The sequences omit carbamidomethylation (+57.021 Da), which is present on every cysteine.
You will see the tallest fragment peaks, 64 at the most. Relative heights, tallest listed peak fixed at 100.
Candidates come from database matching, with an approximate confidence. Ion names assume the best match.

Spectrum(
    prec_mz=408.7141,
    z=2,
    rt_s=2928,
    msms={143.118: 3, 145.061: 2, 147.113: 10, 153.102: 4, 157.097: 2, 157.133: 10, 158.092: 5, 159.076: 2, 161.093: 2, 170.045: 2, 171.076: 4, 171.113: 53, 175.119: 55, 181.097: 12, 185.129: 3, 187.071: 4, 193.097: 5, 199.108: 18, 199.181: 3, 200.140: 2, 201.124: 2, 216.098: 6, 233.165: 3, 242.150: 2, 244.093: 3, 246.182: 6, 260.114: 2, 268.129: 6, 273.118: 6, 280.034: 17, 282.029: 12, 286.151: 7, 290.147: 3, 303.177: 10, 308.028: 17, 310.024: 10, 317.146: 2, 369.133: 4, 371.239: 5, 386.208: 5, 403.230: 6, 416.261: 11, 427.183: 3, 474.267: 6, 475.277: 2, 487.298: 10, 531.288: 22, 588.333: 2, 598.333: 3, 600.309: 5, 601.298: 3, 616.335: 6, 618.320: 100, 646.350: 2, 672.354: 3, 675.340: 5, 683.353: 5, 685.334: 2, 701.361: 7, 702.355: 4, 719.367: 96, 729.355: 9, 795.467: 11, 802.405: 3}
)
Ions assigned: 175.119 is y1 +R; 290.147 is y2 +D; 403.230 is y3 +L; 474.267 is y4 +A; 531.288 is y5 +G; 618.320 is y6 +S; 719.367 is y7 +T; 199.108 is b2 +PT; 158.092 is y1-NH3; 273.118 is y2-NH3; 386.208 is y3-NH3; 600.309 is y6-H2O; 601.298 is y6-NH3; 701.361 is y7-H2O; 181.097 is b2-H2O; 268.129 is b3-H2O; 171.113 is a2; 145.061 is int(SG); 157.133 is int(AL-CO); 185.129 is int(AL); 216.098 is int(SGA); 242.150 is int(GAL); 317.146 is int(TSGA)
Peptide call: PTSGALDR (99%)
Modifications: none
Formula: C33H57N11O13
Monoisotopic mass: 815.4137 Da
Precursor error: -0.1 ppm
Explained intensity: 66%
Protein: Phosphoglucomutase-1 (Pgm1, P38652)
Organism: Rattus norvegicus
Peptide ends: one end was not made by the enzyme
Order not shown by the fragments: none

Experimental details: Sample source (organism): Rattus norvegicus. The study asks how long-term dietary disulfiram changes the liver proteome in relation to its anti-obesity effects. Male Sprague-Dawley rats were fed standard diet alone or supplemented with a low or high dose of disulfiram for 12 weeks (8 per group). Livers were analysed by label-free proteomics. The sample: strain: Sprague-Dawley; material: liver; treatment: disulfiram; dose: 100 mg/kg body weight; medium: standard diet; time: 12 weeks. The proteins were cleaved with trypsin. The peptide ions were fragmented by HCD; the mass spectrometer was Q Exactive.